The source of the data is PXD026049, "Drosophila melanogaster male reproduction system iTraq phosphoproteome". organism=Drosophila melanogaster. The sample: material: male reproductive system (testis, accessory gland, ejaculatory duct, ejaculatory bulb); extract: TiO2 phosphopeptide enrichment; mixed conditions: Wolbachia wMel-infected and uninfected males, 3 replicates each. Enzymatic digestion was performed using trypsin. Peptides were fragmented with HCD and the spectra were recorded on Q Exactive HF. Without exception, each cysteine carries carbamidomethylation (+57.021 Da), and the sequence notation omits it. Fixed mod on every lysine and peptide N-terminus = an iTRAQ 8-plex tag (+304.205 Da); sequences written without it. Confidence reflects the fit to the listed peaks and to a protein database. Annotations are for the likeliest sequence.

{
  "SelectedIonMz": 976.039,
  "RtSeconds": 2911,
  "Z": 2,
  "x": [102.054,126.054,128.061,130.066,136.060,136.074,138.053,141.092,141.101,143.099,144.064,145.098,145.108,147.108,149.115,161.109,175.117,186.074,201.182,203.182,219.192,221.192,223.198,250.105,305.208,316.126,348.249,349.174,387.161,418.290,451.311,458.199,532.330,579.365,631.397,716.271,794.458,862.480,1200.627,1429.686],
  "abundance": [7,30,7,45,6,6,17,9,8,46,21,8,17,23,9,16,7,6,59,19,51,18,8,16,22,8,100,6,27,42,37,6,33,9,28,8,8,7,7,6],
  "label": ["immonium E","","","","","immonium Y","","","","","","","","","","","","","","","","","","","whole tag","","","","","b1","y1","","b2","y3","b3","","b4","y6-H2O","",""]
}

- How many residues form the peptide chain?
  12 residues long.

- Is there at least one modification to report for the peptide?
  None to report.

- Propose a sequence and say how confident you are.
  1. INVYYNEATGAK: high